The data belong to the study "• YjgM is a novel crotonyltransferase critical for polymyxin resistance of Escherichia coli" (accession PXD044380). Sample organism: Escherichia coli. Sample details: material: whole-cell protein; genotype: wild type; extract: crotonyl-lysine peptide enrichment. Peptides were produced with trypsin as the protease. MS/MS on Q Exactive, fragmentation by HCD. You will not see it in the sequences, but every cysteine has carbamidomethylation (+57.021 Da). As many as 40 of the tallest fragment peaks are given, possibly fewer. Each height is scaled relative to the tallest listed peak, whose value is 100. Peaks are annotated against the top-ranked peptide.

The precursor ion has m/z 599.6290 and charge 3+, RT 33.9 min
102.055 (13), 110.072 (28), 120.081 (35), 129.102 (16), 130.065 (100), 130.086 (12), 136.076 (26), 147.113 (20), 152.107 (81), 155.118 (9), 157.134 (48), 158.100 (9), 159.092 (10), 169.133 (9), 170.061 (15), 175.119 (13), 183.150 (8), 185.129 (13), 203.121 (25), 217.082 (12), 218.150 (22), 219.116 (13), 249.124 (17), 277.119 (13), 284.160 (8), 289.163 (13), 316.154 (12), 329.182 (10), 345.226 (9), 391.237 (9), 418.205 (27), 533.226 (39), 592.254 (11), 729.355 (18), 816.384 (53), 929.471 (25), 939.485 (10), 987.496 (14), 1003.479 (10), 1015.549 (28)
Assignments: immonium E 102.055, immonium F 120.081, immonium Y 136.076, y(1) 175.119, a(2) 249.124, b(2) 277.119, y(3) 289.163, int SEV 316.154, y(4) 418.205, y(5) 533.226, b(5) 592.254, y(6) 729.355, y(7) 816.384, y(8) 929.471
Best match: FESEVYILSK(cr)DEGGR, 0.99
Mods: crotonylation on K10
Elemental formula: C80H121N19O28
Calculated monoisotopic mass: 1795.8628 Da
Share of listed intensity explained: 37%
Taxon: Escherichia coli
Stretches of unproven order: F1-E2, S3-V5, Y6-I7